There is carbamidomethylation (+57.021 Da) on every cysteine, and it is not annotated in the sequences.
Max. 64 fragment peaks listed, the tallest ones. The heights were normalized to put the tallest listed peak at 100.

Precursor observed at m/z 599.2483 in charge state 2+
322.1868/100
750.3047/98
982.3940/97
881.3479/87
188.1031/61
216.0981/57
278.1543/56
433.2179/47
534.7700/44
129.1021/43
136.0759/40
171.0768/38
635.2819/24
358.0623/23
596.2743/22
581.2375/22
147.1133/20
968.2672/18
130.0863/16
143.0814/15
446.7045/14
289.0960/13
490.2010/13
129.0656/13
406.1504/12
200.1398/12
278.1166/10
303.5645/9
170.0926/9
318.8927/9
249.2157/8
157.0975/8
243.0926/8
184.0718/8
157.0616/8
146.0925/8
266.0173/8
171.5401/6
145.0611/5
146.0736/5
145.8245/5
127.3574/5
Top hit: NTTMDQNDMK
Assignment confidence: confident
Other candidates: none found
Mass error: +1.6 ppm
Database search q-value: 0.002
Protein: P-type sodium-transporting ATPase4 (ATP4, A0A143ZZK9)
Location: 44-53
Organism: Plasmodium falciparum
Explained peaks: 147.1133 y1; 278.1543 y2; 635.2819 y5; 750.3047 y6; 881.3479 y7; 982.3940 y8; 216.0981 b2; 129.1021 y1-H2O; 130.0863 y1-NH3; 490.2010 y4-NH3; 188.1031 a2

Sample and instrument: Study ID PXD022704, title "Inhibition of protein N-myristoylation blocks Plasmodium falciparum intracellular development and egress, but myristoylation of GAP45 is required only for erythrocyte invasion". This one is from Plasmodium falciparum 3D7. The study tests how inhibiting N-myristoyltransferase with IMP-1002 during schizogony affects protein myristoylation in synchronized blood-stage Plasmodium falciparum. Parasites were metabolically labelled with the myristic acid analogue YnMyr for 11 hours (34 to 45 hours post-invasion) in the presence of IMP-1002 or DMSO. Labelled proteins were click-tagged, enriched on neutravidin and quantified label-free, with 3 biological replicates each injected 3 times. Conditions of this sample: strain: 3D7; material: schizont-stage parasites (saponin-lysed infected erythrocytes); treatment: vehicle (DMSO); time: 11 hours labelling, 34 to 45 hours post-invasion; medium: RPMI 1640 with Albumax II; extract: YnMyr-labelled proteins, neutravidin enriched. Cleavage enzyme: trypsin. The spectra were recorded on Q Exactive.